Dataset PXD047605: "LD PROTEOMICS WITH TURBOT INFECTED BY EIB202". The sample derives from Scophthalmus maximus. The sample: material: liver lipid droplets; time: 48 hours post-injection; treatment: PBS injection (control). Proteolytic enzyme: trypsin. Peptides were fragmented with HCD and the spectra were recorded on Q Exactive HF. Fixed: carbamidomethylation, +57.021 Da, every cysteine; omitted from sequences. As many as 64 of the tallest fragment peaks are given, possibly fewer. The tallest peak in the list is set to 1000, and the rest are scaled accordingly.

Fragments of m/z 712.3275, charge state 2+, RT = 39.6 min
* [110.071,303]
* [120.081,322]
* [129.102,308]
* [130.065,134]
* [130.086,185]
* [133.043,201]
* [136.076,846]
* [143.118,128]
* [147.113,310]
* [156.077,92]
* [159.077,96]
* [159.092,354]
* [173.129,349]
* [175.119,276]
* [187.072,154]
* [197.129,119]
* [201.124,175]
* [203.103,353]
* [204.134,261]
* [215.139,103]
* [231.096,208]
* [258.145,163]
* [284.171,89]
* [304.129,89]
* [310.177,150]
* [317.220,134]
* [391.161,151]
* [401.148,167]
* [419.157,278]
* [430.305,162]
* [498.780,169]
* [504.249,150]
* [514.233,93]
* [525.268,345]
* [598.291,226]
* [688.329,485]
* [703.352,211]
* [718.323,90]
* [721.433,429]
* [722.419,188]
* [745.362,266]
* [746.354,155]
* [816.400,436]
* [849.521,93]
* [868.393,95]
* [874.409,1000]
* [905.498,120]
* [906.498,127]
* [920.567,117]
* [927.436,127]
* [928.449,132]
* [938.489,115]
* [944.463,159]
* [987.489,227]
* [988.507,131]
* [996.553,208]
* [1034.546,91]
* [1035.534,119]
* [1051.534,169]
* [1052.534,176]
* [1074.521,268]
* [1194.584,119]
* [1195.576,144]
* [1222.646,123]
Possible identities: {"EGYSIWYSQYK": "99%"}
Formula: C68H90N14O20
Precursor error: -3.6 ppm
Residues whose order the peaks leave open: E1-G2, S8-Q9
Fragment ions:
- 147.11: y1
- 310.18: y2
- 525.27: y4
- 688.33: y5
- 874.41: y6
- 987.49: y7
- 1074.52: y8
- 187.07: b2
- 129.10: y1-H2O
- 130.09: y1-NH3
- 419.16: b4-H2O
- 718.32: b6-H2O
- 159.08: a2
- 136.08: Y immonium
- 159.09: W immonium